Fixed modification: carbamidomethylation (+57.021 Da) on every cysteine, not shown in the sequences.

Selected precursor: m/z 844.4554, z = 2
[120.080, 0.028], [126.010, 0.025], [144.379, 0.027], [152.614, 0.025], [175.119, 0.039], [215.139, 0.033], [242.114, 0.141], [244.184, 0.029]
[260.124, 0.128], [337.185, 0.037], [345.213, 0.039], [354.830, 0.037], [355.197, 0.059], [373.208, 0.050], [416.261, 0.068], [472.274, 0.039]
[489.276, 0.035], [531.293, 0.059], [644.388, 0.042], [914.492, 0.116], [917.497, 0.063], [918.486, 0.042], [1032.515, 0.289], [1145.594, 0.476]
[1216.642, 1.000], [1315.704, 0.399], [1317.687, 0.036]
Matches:
1. TGTLVALDCLLDQLR 99%
Mods: only the fixed ones | Formula: C72H126N20O24S | Calculated mass: 1686.8975 Da | Matched intensity: 86% | Cleavages seen: 9 of 14 | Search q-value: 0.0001 | Protein: protein-tyrosine-phosphatase (LOC113497970, A0A7E5VZB1) | Location: 1119-1133
Ion assignments:
[120.080, 0.028] none, [126.010, 0.025] none, [144.379, 0.027] none, [152.614, 0.025] none, [175.119, 0.039] y1, [215.139, 0.033] TL internal, [242.114, 0.141] b3-H2O, [244.184, 0.029] none
[260.124, 0.128] b3, [337.185, 0.037] none, [345.213, 0.039] a4, [354.830, 0.037] none, [355.197, 0.059] b4-H2O, [373.208, 0.050] b4, [416.261, 0.068] y3, [472.274, 0.039] b5
[489.276, 0.035] none, [531.293, 0.059] y4, [644.388, 0.042] none, [914.492, 0.116] none, [917.497, 0.063] y7, [918.486, 0.042] none, [1032.515, 0.289] y8, [1145.594, 0.476] y9
[1216.642, 1.000] y10, [1315.704, 0.399] y11, [1317.687, 0.036] none

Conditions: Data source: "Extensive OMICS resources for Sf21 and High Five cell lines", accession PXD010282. Organisms in this study: Spodoptera frugiperda and Trichoplusia ni. Experimental condition: strain: High Five; material: cells; extract: tryptic peptides, high pH reversed-phase prefractionated; method: MaxQuant Andromeda peak list, HCD FTMS. The protease used was trypsin. These are deconvoluted peaks, so an ion of higher charge, the precursor included, can appear at its 1+ m/z.